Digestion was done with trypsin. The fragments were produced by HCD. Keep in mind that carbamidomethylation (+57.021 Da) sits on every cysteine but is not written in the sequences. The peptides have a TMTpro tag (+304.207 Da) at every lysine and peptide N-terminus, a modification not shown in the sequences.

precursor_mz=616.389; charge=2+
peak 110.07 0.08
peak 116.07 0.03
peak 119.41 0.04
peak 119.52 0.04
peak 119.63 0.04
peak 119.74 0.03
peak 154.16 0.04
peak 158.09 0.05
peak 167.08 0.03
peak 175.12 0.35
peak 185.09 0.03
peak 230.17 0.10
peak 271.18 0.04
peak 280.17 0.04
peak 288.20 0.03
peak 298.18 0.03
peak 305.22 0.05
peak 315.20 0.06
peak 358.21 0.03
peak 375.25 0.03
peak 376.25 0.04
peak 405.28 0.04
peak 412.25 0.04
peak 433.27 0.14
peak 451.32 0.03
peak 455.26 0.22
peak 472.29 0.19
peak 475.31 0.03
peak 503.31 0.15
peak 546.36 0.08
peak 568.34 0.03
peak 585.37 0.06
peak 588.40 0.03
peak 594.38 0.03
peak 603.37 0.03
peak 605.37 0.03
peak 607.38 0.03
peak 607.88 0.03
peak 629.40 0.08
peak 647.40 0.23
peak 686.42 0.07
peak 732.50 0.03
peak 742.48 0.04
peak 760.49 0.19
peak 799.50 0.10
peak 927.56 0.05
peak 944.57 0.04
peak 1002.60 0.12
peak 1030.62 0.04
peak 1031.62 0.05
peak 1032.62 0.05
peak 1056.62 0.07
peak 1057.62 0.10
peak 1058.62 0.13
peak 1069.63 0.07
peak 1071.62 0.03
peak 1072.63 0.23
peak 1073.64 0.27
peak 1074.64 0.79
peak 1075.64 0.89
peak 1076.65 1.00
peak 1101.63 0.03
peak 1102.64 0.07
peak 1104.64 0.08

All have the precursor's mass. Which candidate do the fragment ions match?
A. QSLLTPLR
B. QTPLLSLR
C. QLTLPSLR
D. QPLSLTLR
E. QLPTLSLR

Choice C (QLTLPSLR).

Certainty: 99%
Fragment annotation: 158.09 y1-17, 175.12 y1, 271.18 y2-17, 280.17 internal-LPS-18, 288.20 y2, 298.18 internal-LPS, 305.22 whole tag, 358.21 y3-17, 405.28 a1, 433.27 b1, 455.26 y4-17, 472.29 y4, 546.36 b2, 568.34 y5-17, 585.37 y5, 607.38 parent-18(2+), 607.88 parent-17(2+), 629.40 b3-18, 647.40 b3, 686.42 y6, 732.50 a4, 742.48 b4-18, 760.49 b4, 799.50 y7, 944.57 b6